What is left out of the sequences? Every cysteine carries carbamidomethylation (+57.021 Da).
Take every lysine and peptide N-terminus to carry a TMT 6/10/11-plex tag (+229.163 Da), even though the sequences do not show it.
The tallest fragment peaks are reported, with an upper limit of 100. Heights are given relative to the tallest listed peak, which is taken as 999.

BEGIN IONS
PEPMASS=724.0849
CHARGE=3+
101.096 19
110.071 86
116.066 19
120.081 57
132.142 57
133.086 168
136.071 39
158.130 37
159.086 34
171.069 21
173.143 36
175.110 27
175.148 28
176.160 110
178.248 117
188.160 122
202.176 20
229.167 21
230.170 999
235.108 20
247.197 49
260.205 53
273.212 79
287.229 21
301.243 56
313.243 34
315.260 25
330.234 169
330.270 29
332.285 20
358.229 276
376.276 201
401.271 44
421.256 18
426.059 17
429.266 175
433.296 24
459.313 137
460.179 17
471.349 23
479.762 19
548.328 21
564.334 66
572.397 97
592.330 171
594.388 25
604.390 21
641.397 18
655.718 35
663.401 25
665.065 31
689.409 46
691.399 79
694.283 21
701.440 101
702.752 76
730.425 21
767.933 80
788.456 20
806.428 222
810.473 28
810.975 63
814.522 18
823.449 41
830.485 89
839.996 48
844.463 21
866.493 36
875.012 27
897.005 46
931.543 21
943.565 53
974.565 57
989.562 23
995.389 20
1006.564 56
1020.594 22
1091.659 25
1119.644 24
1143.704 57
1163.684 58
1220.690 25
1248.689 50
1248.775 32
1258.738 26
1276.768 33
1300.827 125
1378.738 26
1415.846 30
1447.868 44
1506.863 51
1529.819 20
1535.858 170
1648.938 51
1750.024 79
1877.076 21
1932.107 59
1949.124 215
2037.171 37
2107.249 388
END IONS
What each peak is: 376.28 (y1), 358.23 (b1), 429.27 (b2), 592.33 (b3), 691.40 (b4), 806.43 (b5), 1163.68 (b6), 1276.77 (b7), 767.93 (b9^2), 459.31 (y2-CH4SO), 572.40 (y3-CH4SO), 701.44 (y4-CH4SO), 830.49 (y5-CH4SO), 943.57 (y6-CH4SO), 989.56 (y6-H2O), 1300.83 (y7-CH4SO), 1415.85 (y8-CH4SO), 330.23 (a1), 401.27 (a2), 564.33 (a3), 663.40 (a4), 1248.78 (a7), 702.75 (precursor-CH4SO^3), 230.17 (intact tag)
Leading candidate: QAYVDKLEELM(ox)K [secure]
Modifications: oxidation on M11
Molecular formula: C89[13C]12H167N18[15N]3O28S
Calculated mass: 2169.2324 Da
Explained intensity: 48%
Bond coverage: 9 of 11
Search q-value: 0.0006
Order taken from the database: L10-M11

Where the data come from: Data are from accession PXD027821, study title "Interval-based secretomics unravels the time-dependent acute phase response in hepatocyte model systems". Sample from Homo sapiens. The sample: material: secretome (cell culture supernatant). Digested with trypsin. Note that the instrument was Q Exactive.